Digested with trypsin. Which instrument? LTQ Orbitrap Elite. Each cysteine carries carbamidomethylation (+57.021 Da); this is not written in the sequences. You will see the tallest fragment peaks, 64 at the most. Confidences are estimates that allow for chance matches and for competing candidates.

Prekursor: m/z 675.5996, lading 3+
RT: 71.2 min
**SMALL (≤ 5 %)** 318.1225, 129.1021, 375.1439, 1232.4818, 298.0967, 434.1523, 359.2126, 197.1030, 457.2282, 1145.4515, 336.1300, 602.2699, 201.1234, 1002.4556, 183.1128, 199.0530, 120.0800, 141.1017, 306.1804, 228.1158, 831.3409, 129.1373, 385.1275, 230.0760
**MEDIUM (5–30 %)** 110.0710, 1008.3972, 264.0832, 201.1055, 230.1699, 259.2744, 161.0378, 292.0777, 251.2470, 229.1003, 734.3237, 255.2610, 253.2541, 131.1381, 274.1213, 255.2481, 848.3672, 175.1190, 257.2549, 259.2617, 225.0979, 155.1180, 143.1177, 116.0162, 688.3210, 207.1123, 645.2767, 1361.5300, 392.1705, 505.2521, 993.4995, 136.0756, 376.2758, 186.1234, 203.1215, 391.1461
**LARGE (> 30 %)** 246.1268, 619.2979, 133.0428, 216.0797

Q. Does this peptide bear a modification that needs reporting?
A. Yes, as follows: deamidation on N11.

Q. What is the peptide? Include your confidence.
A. CICMVESHCNN[Deamidated]NIGCR
Conf.: near certain

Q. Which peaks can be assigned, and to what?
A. 246.1268 (a2+), 619.2979 (y5+), 133.0428 (a1+), 110.0710 (immonium H), 1008.3972 (y8+), 264.0832 (internal CM-CO), 292.0777 (internal CM), 734.3237 (y6+), 274.1213 (b2+), 848.3672 (y7+), 175.1190 (y1+), 225.0979 (internal SH), 1361.5300 (y11+), 392.1705 (y3+), 505.2521 (y4+), 391.1461 (internal CMV), 318.1225 (y2-NH3+), 375.1439 (y3-NH3+), 1232.4818 (y10+), 298.0967 (internal HC), 434.1523 (b3+), 197.1030 (internal SH-CO), 1145.4515 (y9+), 602.2699 (y5-NH3+), 831.3409 (y7-NH3+), 385.1275 (internal SHC), 230.0760 (internal NN[Deamidated])

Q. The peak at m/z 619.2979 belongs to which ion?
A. The ion observed at m/z 619.2979 is y5+. It represents the last 5 residues (NIGCR), charge 1+.